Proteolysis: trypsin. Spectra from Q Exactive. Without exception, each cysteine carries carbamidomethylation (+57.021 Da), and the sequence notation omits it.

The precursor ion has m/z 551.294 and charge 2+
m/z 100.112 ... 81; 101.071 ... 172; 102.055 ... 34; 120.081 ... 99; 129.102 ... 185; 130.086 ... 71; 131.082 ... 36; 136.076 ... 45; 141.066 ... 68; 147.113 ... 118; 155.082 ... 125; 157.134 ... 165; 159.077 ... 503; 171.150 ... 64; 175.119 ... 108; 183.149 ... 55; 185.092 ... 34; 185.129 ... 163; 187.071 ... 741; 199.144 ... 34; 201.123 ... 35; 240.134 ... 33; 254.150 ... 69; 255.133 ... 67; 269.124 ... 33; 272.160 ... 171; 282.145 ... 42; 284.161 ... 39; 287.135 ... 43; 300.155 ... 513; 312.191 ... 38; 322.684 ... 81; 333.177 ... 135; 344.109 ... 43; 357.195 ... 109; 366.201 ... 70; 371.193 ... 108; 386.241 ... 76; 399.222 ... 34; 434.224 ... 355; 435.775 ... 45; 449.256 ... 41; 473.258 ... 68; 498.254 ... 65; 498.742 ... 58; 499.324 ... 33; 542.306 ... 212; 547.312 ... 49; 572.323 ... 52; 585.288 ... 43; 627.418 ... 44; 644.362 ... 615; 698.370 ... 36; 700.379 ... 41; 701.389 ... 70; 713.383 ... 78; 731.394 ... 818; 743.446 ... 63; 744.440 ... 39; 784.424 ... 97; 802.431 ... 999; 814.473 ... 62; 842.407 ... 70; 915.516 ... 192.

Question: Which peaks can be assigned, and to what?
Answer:
- 147.113: y1 +K
- 333.177: y3 +GE
- 434.224: y4 +T
- 547.312: y5 +I
- 644.362: y6 +P
- 322.684: y6 2+
- 731.394: y7 +S
- 366.201: y7 2+
- 802.431: y8 +A
- 915.516: y9 +L
- 187.071: b2 +DA
- 300.155: b3 +L
- 371.193: b4 +A
- 129.102: y1-H2O
- 130.086: y1-NH3
- 713.383: y7-H2O
- 357.195: y7-H2O 2+
- 784.424: y8-H2O
- 449.256: y9-H2O 2+
- 282.145: b3-H2O
- 159.077: a2
- 272.160: a3
- 157.134: internal AL-CO
- 185.092: internal SP
- 185.129: internal AL
- 312.191: internal PIT
- 399.222: internal SPIT
- 498.254: internal PITGE
- 102.055: immonium E

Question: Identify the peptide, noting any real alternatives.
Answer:
1. DALASPITGEK (prob. 99%)

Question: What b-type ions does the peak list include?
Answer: b2, b3 and b4.